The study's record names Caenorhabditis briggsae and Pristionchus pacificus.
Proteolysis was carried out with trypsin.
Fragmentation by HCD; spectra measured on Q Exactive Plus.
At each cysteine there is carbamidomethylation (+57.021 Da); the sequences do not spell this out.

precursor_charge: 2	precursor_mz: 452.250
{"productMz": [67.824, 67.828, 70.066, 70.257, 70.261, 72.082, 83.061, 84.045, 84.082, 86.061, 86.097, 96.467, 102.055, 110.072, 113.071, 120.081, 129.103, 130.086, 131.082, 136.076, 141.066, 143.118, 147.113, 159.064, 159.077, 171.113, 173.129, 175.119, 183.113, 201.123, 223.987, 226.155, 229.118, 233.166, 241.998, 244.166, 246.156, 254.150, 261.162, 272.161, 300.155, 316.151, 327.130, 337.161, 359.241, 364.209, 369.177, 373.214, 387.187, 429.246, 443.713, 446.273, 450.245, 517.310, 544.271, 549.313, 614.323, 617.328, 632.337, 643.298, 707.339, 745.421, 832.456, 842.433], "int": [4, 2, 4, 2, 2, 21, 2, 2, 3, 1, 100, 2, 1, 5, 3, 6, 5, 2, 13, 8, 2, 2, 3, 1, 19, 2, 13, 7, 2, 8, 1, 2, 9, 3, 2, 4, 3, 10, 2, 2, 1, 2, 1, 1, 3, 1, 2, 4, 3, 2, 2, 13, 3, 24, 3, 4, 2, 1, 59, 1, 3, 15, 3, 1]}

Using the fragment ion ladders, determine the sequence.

Converting the precursor at m/z 452.250 (2+) to neutral mass gives 902.485 Da.

In the y series, reading runs from the C-terminus and begins at water plus a proton (19.018):
y1 175.119: +156.101 = R
y2 246.156: +71.037 = A
y3 359.241: +113.085 = L/I
y4 446.273: +87.032 = S
y5 517.310: +71.037 = A
y6 632.337: +115.027 = D
y7 745.421: +113.084 = L/I
y8 832.456: +87.035 = S
Delta (MH+ - last y): 71.04 = A

b series, N-terminal end first, starting from the mass of a proton (1.007):
b2 159.077: +158.070 = perhaps A + S, or G + T (order unknown)
b3 272.161: +113.084 = L/I
b4 387.187: +115.026 = D

So the match is ASIDASLAR, and its mass works out to 902.482 Da. The mass differences alone cannot distinguish L from I.

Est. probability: 0.99
Peak assignments: 86.097 = Imm-L/I, 632.337 = y6, 517.310 = y5, 159.077 = b2, 745.421 = y7, 446.273 = y4, 173.129 = internal SI-CO, 131.082 = a2, 254.150 = b3-H2O, 229.118 = internal ID, 201.123 = internal SI, 175.119 = y1, 244.166 = a3, 373.214 = y7^2, 832.456 = y8, 246.156 = y2, 359.241 = y3, 387.187 = b4, 316.151 = internal SID, 183.113 = internal SI-H2O, 614.323 = y6-H2O, 369.177 = b4-H2O, 141.066 = b2-H2O, 429.246 = y4-NH3, 272.161 = b3, 364.209 = y7-H2O^2, 300.155 = internal IDA